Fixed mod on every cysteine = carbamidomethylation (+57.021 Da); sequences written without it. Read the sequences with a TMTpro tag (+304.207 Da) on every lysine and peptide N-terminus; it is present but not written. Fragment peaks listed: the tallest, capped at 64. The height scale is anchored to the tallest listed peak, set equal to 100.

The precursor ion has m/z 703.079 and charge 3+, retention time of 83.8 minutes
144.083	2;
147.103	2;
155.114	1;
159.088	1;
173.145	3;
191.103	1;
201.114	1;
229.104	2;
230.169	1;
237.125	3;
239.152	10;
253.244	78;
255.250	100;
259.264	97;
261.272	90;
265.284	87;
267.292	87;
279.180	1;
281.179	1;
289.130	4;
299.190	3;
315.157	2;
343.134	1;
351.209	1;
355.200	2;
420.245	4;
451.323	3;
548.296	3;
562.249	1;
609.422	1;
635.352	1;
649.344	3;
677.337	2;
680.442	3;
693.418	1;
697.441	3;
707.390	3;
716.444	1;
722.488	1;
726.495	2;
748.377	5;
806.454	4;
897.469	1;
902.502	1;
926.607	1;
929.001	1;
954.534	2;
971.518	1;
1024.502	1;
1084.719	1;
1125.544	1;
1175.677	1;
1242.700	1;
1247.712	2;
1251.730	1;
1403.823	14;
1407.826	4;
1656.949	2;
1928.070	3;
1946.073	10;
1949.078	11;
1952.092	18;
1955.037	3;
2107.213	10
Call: DQEAFETVKK (prob. 90%)
Elemental formula: C76[13C]21H158N16[15N]6O28
Theoretical neutral mass: 2106.2143 Da
Bonds covered: 7 of 9
Protein match: Structural maintenance of chromosomes protein (Smc2, A0A9J7JAN7)
Residues: 447-456
Taxon: Cricetulus griseus
Observed mass: 2106.215 Da
Explained peaks: {"b4": 748.377, "b1": 420.245, "b2": 548.296, "y1": 451.323, "a3": 649.344, "b3": 677.337, "b6": 1024.502, "b7": 1125.544}

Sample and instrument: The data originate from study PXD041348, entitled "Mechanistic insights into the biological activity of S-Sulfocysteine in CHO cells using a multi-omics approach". The sample analysed here came from Cricetulus griseus. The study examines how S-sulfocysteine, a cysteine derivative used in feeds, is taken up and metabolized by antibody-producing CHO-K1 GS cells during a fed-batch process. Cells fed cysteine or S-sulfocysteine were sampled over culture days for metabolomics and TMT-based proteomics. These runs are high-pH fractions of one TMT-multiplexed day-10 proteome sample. Sample details: run type: fraction series; strain: CHO-K1 GS; material: cells; extract: tryptic peptides, high pH reversed-phase fraction; fraction: fraction 3. Cleaved with trypsin. Mass spectrometer used: timsTOF Pro.